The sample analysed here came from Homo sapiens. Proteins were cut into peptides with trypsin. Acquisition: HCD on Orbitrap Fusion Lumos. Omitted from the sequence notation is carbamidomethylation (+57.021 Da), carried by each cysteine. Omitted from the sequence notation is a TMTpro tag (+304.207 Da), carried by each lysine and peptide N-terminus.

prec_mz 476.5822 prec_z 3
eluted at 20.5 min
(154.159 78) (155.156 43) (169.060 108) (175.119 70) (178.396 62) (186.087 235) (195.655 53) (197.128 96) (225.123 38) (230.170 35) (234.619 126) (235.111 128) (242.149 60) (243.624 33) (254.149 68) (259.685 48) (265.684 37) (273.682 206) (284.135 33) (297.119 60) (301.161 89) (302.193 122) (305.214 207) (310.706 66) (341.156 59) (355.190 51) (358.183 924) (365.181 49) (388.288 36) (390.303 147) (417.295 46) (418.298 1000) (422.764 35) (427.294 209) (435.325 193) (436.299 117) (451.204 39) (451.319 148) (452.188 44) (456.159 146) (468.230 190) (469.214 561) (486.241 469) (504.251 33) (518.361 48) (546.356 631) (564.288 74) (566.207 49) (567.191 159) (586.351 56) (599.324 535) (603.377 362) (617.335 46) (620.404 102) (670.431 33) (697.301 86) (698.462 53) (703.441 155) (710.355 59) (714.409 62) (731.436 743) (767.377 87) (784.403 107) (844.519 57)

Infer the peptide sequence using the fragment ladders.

Converting the precursor at m/z 476.5822 (3+) to neutral mass gives 1426.725 Da.

y ladder, starting at 19.018 for water plus a proton, read from the C-terminus:
y1 175.119: +156.101 = R
y 456.159: +281.040 = a gap (residues unknown)
y 697.301: +241.142 = a gap consistent with L/I + Q
Whole peptide (MH+) minus the last y ion: 730.43 = a gap (residues unknown)

With a proton (1.007) as the starting point, the b ladder from the N-terminus reads:
b1 418.298: +417.291 = L/I with the terminal +304.21
b2 546.356: +128.058 = Q
b3 603.377: +57.021 = G
b4 731.436: +128.059 = Q
b5 844.519: +113.083 = L/I

b 844.519 plus y 456.159 differs from the neutral mass plus two protons by 128.06 = Q

Putting the steps together: LQGQLQ<281.040>R. This is not a full sequence. L is written for L/I.

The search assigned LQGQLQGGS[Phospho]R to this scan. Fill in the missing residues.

281.040 = GGS[Phospho] (calculated 281.041)
Calculated mass 1426.725 Da; observed 1426.725 Da.

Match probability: 99%
Ions assigned:
- 175.119: y1+
- 456.159: y4+
- 697.301: y6+
- 418.298: b1+
- 546.356: b2+
- 603.377: b3+
- 731.436: b4+
- 844.519: b5+
- 301.161: y3-H3PO4+
- 358.183: y4-H3PO4+
- 486.241: y5-H3PO4+
- 566.207: y5-H2O+
- 567.191: y5-NH3+
- 243.624: y5-H3PO4++
- 599.324: y6-H3PO4+
- 784.403: y8-H3PO4+
- 586.351: b3-NH3+
- 714.409: b4-NH3+
- 390.303: a1+
- 518.361: a2+
- 703.441: a4+
- 186.087: internal QG
- 242.149: internal QL
- 305.214: whole tag